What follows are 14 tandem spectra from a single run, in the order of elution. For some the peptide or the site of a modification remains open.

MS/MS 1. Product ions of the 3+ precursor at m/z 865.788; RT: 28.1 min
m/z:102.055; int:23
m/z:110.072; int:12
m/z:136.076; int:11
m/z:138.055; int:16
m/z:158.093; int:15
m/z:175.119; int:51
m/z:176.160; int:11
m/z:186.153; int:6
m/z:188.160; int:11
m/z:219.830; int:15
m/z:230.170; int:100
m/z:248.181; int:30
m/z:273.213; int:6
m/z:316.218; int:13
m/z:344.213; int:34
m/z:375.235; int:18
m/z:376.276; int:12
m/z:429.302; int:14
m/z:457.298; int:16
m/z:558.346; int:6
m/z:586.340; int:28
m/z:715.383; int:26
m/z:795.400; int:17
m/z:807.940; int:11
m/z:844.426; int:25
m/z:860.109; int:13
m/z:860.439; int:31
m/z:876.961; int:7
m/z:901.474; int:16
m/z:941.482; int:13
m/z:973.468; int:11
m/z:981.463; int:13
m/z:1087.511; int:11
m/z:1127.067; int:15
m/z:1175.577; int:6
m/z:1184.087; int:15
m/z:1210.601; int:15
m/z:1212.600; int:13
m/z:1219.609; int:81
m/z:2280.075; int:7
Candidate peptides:
  [TMT6plex]-NLEEEENLGK[TMT6plex]GEYQESLR: very strong
PTMs: a TMT 6/10/11-plex tag on the N-terminus and a TMT 6/10/11-plex tag on K10
Backbone bonds with an ion: 11 of 17
Organism: Homo sapiens
Neutral mass: 2594.342 Da
Marked peaks:
m/z 230.17: whole tag
m/z 175.12: y1
m/z 344.21: b1
m/z 860.44: p-NH3 3+ isotope
m/z 586.34: b3
m/z 715.38: b4
m/z 844.43: b5
m/z 102.06: E immonium
m/z 375.24: y3
m/z 795.40: y6
m/z 457.30: b2
m/z 158.09: y1-NH3
m/z 429.30: a2
m/z 860.11: p-NH3 3+
m/z 316.22: a1
m/z 981.46: y8
m/z 1087.51: b7
m/z 973.47: b6
m/z 136.08: Y immonium
m/z 807.94: b10 2+
m/z 558.35: a3

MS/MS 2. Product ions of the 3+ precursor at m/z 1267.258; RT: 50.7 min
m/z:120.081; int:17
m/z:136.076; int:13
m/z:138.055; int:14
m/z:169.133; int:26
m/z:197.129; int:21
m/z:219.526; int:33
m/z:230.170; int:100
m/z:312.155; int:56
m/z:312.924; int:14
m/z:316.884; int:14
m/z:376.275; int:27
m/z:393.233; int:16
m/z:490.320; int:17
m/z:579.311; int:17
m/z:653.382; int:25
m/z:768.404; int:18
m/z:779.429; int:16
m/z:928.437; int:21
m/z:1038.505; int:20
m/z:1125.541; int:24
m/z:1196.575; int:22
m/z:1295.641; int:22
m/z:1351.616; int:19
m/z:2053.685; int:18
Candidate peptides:
  [TMT6plex]-YWTVGSDSAVTSSGDTPVDFFFEFC[Carbamidomethyl]DYNK[TMT6plex]: strong
PTMs: a TMT 6/10/11-plex tag on the N-terminus, carbamidomethylation on C25 and a TMT 6/10/11-plex tag on K29
Backbone bonds with an ion: 13 of 28
Organism: Homo sapiens
Neutral mass: 3798.752 Da
Marked peaks:
m/z 230.17: whole tag
m/z 312.16: PVD internal
m/z 376.28: y1
m/z 169.13: PV-CO internal
m/z 653.38: y3
m/z 1125.54: b8
m/z 1196.58: b9
m/z 1295.64: b10
m/z 197.13: PV internal
m/z 928.44: y5
m/z 1038.51: b7
m/z 1351.62: y8
m/z 768.40: y4
m/z 490.32: y2
m/z 120.08: F immonium
m/z 579.31: b2
m/z 779.43: b4
m/z 393.23: b1
m/z 136.08: Y immonium

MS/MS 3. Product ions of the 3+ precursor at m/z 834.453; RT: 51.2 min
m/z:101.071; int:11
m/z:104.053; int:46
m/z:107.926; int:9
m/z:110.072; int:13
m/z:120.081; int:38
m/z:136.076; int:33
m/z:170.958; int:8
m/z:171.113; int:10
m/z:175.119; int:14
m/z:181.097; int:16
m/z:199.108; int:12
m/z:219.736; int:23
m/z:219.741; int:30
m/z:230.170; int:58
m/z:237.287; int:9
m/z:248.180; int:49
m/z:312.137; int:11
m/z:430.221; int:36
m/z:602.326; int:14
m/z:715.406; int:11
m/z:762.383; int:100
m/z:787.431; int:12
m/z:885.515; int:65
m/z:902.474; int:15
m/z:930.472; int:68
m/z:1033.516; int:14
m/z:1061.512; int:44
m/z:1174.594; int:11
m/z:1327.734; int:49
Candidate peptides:
  [TMT6plex]-TQTSDPAMLPTMIGLLAEAGVR: strong
PTMs: a TMT 6/10/11-plex tag on the N-terminus
Backbone bonds with an ion: 8 of 21
Organism: Homo sapiens
Neutral mass: 2500.337 Da
Marked peaks:
m/z 762.38: b5
m/z 930.47: b7
m/z 885.52: y9
m/z 230.17: whole tag
m/z 1327.73: y13
m/z 104.05: M immonium
m/z 1061.51: b8
m/z 181.10: PT-H2O internal
m/z 902.47: a7
m/z 602.33: y6
m/z 175.12: y1
m/z 1033.52: a8
m/z 199.11: PT internal
m/z 101.07: Q immonium
m/z 715.41: y7
m/z 1174.59: b9
m/z 171.11: IG internal

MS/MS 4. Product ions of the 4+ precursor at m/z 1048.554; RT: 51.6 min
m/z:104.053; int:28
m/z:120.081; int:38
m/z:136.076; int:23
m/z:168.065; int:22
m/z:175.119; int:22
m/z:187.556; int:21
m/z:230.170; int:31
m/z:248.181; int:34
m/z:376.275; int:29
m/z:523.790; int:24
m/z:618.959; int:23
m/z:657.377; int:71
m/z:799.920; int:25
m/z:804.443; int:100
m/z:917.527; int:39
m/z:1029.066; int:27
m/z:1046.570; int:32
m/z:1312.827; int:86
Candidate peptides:
  [TMT6plex]-INEAFIEMATTEDAQAAVDYYTTTPALVFGK[TMT6plex]PVR: weak
Neutral mass: 4190.187 Da
Marked peaks:
m/z 804.44: b5
m/z 1312.83: y10
m/z 657.38: b4
m/z 917.53: b6
m/z 120.08: F immonium
m/z 1046.57: b7
m/z 230.17: whole tag
m/z 104.05: M immonium
m/z 1029.07: y16 2+
m/z 136.08: Y immonium
m/z 175.12: y1

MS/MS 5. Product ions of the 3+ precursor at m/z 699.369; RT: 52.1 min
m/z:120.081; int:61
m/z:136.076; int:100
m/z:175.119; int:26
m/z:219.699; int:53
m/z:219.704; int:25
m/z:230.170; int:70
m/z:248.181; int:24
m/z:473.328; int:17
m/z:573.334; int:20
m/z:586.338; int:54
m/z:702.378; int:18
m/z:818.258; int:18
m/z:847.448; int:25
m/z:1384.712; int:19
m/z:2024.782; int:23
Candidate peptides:
  [TMT6plex]-LQDFNVGDYIEAVLDR: strong
PTMs: a TMT 6/10/11-plex tag on the N-terminus
Backbone bonds with an ion: 5 of 15
Organism: Homo sapiens
Neutral mass: 2095.085 Da
Marked peaks:
m/z 136.08: Y immonium
m/z 230.17: whole tag
m/z 120.08: F immonium
m/z 586.34: b3
m/z 175.12: y1
m/z 847.45: b5
m/z 573.33: y5
m/z 702.38: y6

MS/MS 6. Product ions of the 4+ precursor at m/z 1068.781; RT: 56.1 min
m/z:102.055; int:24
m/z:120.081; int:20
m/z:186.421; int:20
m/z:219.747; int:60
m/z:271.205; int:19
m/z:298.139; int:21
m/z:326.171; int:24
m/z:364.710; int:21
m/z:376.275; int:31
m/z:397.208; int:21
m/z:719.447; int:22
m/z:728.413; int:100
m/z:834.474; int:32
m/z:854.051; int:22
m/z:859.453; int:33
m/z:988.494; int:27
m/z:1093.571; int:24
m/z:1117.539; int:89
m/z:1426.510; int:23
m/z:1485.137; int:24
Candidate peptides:
  [TMT6plex]-QGLEAMEEILTSSEPLDPAEVGDLFYDC[Carbamidomethyl]VDTEIK[TMT6plex]: weak
Neutral mass: 4271.095 Da
Marked peaks:
m/z 728.41: b5
m/z 1117.54: b8
m/z 859.45: b6
m/z 834.47: y5
m/z 376.28: y1
m/z 988.49: b7
m/z 326.17: PLD internal
m/z 1093.57: y7
m/z 102.06: E immonium
m/z 719.45: y4
m/z 397.21: LDPA internal
m/z 298.14: PAE internal
m/z 120.08: F immonium

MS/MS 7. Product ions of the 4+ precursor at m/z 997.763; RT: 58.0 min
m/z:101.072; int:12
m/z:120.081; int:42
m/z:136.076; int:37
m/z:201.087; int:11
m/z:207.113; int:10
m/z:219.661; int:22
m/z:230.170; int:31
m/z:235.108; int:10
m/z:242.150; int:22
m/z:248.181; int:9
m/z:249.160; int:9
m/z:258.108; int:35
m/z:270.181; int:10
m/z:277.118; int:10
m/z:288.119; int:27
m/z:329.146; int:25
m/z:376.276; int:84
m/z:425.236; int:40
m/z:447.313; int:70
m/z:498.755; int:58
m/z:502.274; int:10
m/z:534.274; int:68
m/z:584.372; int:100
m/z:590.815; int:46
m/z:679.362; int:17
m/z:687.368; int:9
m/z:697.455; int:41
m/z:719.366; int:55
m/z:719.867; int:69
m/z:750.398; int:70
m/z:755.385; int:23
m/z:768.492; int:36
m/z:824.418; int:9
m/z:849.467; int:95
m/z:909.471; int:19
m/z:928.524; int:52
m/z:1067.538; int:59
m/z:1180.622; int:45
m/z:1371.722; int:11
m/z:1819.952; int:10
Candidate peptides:
  [TMT6plex]-FQSSAVM[Oxidation]ALQEASEAYLVGLFEDTNLC[Carbamidomethyl]AIHAK[TMT6plex]: strong
PTMs: a TMT 6/10/11-plex tag on the N-terminus, oxidation on M7, carbamidomethylation on C27 and a TMT 6/10/11-plex tag on K32
Backbone bonds with an ion: 14 of 31
Organism: Homo sapiens
Neutral mass: 3987.023 Da
Marked peaks:
m/z 584.37: y3
m/z 849.47: b6
m/z 376.28: y1
m/z 447.31: y2
m/z 750.40: b5
m/z 1067.54: b8
m/z 928.52: y6
m/z 1180.62: b9
m/z 120.08: F immonium
m/z 697.46: y4
m/z 136.08: Y immonium
m/z 768.49: y5
m/z 258.11: QE internal
m/z 230.17: whole tag
m/z 288.12: EAS internal
m/z 329.15: QEA internal
m/z 242.15: LQ internal
m/z 909.47: y14 2+
m/z 679.36: b4
m/z 101.07: Q immonium
m/z 201.09: EA internal
m/z 1371.72: y10
m/z 235.11: AY internal
m/z 277.12: FE internal
m/z 270.18: LVG internal
m/z 207.11: AY-CO internal
m/z 824.42: y12 2+

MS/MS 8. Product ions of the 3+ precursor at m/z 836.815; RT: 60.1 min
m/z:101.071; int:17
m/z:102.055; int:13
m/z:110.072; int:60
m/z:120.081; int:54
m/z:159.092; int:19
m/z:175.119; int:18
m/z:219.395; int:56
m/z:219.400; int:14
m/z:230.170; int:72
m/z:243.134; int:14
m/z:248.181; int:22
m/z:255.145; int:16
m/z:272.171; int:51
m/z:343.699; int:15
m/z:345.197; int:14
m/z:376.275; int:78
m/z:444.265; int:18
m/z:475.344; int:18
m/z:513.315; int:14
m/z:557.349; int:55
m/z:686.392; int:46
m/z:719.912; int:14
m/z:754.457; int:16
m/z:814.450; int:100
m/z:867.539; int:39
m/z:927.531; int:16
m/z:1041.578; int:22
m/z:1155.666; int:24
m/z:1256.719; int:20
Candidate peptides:
  [TMT6plex]-DVIEQLNLVTTWLQLQIPR: very strong
PTMs: a TMT 6/10/11-plex tag on the N-terminus
Backbone bonds with an ion: 12 of 18
Organism: Homo sapiens
Neutral mass: 2507.423 Da
Marked peaks:
m/z 814.45: b5
m/z 230.17: whole tag
m/z 557.35: b3
m/z 272.17: y2
m/z 686.39: b4
m/z 867.54: y7
m/z 1041.58: b7
m/z 159.09: W immonium
m/z 444.27: b2
m/z 175.12: y1
m/z 101.07: Q immonium
m/z 255.15: y2-NH3
m/z 927.53: b6
m/z 754.46: y6
m/z 243.13: IE internal
m/z 513.32: y4
m/z 345.20: b1
m/z 102.06: E immonium

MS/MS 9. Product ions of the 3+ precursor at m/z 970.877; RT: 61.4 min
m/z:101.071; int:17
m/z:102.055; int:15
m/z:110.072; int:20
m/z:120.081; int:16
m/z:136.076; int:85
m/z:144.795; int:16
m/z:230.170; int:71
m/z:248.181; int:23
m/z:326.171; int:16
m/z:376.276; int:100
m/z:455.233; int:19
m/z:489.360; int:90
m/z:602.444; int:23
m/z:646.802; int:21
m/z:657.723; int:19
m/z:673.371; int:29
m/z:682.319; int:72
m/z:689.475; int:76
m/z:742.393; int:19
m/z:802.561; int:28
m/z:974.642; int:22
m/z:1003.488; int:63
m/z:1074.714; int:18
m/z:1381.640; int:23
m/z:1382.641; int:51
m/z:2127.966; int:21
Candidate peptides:
  [TMT6plex]-AVSDASAGDYGSAIETLVTAISLIK[TMT6plex]: strong
PTMs: a TMT 6/10/11-plex tag on the N-terminus and a TMT 6/10/11-plex tag on K25
Backbone bonds with an ion: 9 of 24
Organism: Homo sapiens
Neutral mass: 2909.609 Da
Marked peaks:
m/z 376.28: y1
m/z 489.36: y2
m/z 136.08: Y immonium
m/z 689.48: y4
m/z 230.17: whole tag
m/z 1003.49: b9
m/z 673.37: b5
m/z 802.56: y5
m/z 1381.64: b13
m/z 602.44: y3
m/z 974.64: y7
m/z 742.39: b6-H2O
m/z 102.06: E immonium

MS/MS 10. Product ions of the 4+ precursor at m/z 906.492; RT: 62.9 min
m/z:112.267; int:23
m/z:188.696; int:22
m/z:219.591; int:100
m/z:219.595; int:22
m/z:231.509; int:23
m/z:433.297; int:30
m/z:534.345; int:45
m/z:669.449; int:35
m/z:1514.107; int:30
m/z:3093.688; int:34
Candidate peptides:
  [TMT6plex]-GLGLVYELGNEQDQQELVSTLVETLMTGK[TMT6plex]: weak
Neutral mass: 3621.939 Da
Marked peaks:
m/z 534.35: y3
m/z 669.45: b5
m/z 433.30: y2

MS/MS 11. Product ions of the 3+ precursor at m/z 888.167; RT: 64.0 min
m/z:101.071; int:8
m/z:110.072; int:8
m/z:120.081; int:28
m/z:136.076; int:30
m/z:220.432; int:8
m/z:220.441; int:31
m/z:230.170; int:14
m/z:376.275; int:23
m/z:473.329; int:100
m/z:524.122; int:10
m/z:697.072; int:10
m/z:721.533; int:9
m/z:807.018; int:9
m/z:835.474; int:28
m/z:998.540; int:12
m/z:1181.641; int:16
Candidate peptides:
  [TMT6plex]-LDYITYLSIFDQLFDIPK[TMT6plex]: weak
Neutral mass: 2661.479 Da
Marked peaks:
m/z 473.33: y2
m/z 136.08: Y immonium
m/z 835.47: b5
m/z 120.08: F immonium
m/z 376.28: y1
m/z 230.17: whole tag
m/z 998.54: b6
m/z 101.07: Q immonium

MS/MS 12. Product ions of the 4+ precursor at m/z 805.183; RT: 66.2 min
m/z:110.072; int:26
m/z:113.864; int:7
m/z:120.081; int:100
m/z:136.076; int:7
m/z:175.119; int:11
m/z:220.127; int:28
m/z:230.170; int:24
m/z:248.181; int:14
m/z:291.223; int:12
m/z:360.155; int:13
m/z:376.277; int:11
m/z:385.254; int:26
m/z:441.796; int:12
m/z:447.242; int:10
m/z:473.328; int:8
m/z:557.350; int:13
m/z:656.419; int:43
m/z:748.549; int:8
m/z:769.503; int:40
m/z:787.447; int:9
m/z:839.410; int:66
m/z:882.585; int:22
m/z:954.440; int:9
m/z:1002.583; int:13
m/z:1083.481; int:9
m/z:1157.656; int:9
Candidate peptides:
  [TMT6plex]-DLVVLLFETALLSSGFSLEDPQTHSNR: strong
PTMs: a TMT 6/10/11-plex tag on the N-terminus
Backbone bonds with an ion: 8 of 26
Organism: Homo sapiens
Neutral mass: 3216.703 Da
Marked peaks:
m/z 120.08: F immonium
m/z 839.41: y7
m/z 656.42: b4
m/z 769.50: b5
m/z 110.07: H immonium
m/z 230.17: whole tag
m/z 882.59: b6
m/z 557.35: b3
m/z 175.12: y1
m/z 954.44: y8
m/z 1083.48: y9

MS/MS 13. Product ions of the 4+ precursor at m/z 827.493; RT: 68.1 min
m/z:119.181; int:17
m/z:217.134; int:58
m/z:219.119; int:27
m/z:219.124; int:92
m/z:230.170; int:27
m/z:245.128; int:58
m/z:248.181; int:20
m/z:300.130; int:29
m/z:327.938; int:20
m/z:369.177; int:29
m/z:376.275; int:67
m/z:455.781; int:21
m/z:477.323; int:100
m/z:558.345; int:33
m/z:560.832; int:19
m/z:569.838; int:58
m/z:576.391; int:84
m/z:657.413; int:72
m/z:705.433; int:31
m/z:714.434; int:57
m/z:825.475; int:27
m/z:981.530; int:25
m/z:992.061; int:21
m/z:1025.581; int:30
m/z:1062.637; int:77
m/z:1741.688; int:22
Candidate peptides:
  [TMT6plex]-ALGSVGPVDLLVNNAAVALLQPFLEVTK[TMT6plex]: strong
PTMs: a TMT 6/10/11-plex tag on the N-terminus and a TMT 6/10/11-plex tag on K28
Backbone bonds with an ion: 9 of 27
Organism: Homo sapiens
Neutral mass: 3305.943 Da
Marked peaks:
m/z 477.32: y2
m/z 576.39: y3
m/z 1062.64: y7
m/z 657.41: b5
m/z 376.28: y1
m/z 245.13: PF internal
m/z 217.13: PF-CO internal
m/z 714.43: b6
m/z 558.35: b4
m/z 705.43: y4
m/z 1025.58: b9
m/z 300.13: NNA internal
m/z 369.18: GPVD internal
m/z 230.17: whole tag

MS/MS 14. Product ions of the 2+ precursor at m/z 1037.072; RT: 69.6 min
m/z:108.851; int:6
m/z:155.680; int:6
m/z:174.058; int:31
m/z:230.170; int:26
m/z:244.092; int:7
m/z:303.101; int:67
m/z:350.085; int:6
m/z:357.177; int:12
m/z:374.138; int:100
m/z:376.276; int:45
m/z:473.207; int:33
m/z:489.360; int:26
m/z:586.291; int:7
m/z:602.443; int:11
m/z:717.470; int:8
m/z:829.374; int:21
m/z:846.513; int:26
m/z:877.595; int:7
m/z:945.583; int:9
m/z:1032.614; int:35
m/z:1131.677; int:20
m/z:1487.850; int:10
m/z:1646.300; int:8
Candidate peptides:
  [Acetyl]-MEAVLNELVSVEDLLK[TMT6plex]: very strong
PTMs: acetylation on the N-terminus and a TMT 6/10/11-plex tag on K16
Backbone bonds with an ion: 14 of 15
Organism: Homo sapiens
Neutral mass: 2072.129 Da
Marked peaks:
m/z 374.14: b3
m/z 303.10: b2
m/z 376.28: y1
m/z 1032.61: y7
m/z 473.21: b4
m/z 174.06: b1
m/z 846.51: y5
m/z 489.36: y2
m/z 230.17: whole tag
m/z 829.37: b7
m/z 1131.68: y8
m/z 357.18: LNE internal
m/z 602.44: y3
m/z 1487.85: y11
m/z 945.58: y6
m/z 717.47: y4
m/z 244.09: NE internal
m/z 586.29: b5

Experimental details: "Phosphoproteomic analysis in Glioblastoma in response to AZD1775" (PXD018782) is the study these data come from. Taxon: Homo sapiens. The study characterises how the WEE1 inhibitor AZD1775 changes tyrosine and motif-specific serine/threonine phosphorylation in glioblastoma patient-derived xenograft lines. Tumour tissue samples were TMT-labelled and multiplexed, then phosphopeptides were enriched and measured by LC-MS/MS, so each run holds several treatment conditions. Urea lysis, DTT/iodoacetamide, trypsin digestion, C18 desalting, TMT6/TMT10 (or TMT5) labelling; phosphotyrosine immunoprecipitation plus Fe-NTA spin column enrichment (supernatant kept); nanoLC on Agilent 1200 with Q Exactive/HF data-dependent acquisition. The digest was prepared with trypsin. Fragmentation mode: HCD.